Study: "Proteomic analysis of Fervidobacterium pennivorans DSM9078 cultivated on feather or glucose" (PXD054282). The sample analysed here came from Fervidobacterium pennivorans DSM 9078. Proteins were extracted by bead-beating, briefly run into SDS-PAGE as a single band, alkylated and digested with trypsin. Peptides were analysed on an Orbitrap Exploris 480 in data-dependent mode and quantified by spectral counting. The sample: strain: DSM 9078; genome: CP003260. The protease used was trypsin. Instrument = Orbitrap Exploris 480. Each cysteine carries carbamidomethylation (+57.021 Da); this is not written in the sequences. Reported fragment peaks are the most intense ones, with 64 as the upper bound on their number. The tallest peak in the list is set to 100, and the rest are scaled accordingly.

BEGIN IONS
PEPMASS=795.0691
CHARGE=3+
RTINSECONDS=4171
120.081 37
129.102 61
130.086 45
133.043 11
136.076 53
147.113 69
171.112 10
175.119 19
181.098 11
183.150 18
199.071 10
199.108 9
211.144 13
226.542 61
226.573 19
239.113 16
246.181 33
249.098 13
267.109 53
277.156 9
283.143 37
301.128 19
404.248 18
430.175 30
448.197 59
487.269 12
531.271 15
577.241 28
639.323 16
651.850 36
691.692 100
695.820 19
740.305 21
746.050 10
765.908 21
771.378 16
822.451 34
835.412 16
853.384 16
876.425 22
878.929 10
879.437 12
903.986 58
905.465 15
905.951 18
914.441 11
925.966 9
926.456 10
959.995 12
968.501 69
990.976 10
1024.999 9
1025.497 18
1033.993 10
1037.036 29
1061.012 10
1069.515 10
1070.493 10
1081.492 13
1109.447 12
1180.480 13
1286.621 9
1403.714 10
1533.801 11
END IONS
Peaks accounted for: y1 = 147.113; y2 = 246.181; y4 = 404.248; y9++ = 487.269; y12++ = 651.850; y14++ = 765.908; y15++ = 822.451; y16++ = 903.986; y17++ = 968.501; y18++ = 1037.036; y18+++ = 691.692; y19+++ = 746.050; b3 = 448.197; b4 = 577.241; b5 = 740.305; b6 = 853.384; b8 = 1081.492; b14++ = 876.425; b15++ = 925.966; b17++ = 1033.993; b18++ = 1069.515; y1-H2O = 129.102; y1-NH3 = 130.086; y17-NH3++ = 959.995; b10-H2O++ = 639.323; b17-H2O++ = 1024.999; b17-NH3++ = 1025.497; b18-NH3++ = 1061.012; a2 = 283.143; int(AV) = 171.112; int(HE-CO) = 239.113; int(HE-H2O) = 249.098; int(HE) = 267.109; int(YI) = 277.156; int(YH) = 301.128; int(YHE) = 430.175; imm. F = 120.081; imm. Y = 136.076
Shortlist: {"FYHEYILDITDRNAVESAVK": "99%"}
Modifications: none; Calculated monoisotopic mass: 2382.1856 Da; Cleavages seen: 14 of 19; Species: Fervidobacterium pennivorans; Precursor neutral mass: 2382.185 Da